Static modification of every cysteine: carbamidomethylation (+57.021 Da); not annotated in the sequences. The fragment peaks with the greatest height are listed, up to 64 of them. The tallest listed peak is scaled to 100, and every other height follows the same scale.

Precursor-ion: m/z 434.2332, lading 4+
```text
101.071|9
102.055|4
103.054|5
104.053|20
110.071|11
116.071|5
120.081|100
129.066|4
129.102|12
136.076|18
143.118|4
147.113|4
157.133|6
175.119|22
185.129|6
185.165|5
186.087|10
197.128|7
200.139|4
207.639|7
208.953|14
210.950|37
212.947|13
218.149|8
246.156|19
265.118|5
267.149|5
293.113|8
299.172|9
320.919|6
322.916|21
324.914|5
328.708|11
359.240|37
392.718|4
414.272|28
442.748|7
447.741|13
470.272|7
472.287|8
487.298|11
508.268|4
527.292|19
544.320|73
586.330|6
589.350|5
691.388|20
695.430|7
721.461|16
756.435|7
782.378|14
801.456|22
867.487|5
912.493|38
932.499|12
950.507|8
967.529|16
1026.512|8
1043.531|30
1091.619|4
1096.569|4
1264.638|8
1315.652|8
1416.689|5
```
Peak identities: y1 175.119 | y2 246.156 | y3 359.240 | y4 487.298 | y5 544.320 | y6 691.388 | b7(2+) 392.718 | b8 912.493 | b9 1043.531 | y4-NH3 470.272 | y5-NH3 527.292 | b8-H2O(2+) 447.741 | int. AG 129.066 | int. LA-CO 157.133 | int. LA 185.129 | int. GQ 186.087 | int. GLQ 299.172 | imm(Q) 101.071 | imm(E) 102.055 | imm(M) 104.053 | imm(F) 120.081
Top hit: REKEAGLQMFGQLAR - near certain, 99%
Modifications: none; Calculated mass: 1732.9043 Da; Precursor error: -0.3 ppm; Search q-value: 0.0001; From protein: Ubiquitin conjugation factor E4 A (UBE4A, Q14139); Species: Homo sapiens; Residues the ladder does not order: R1-L7

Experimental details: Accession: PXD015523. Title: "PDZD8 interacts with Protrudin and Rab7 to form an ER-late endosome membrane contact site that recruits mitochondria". The sample is from Homo sapiens. Sample details: strain: HCT116; material: cells; treatment: DSP crosslinking; extract: immunoprecipitation, on-bead tryptic digest. For digestion, trypsin was used. The data come from Q Exactive Plus. The peak lists were processed by MaxQuant, which moves fragments of known charge to their 1+ m/z.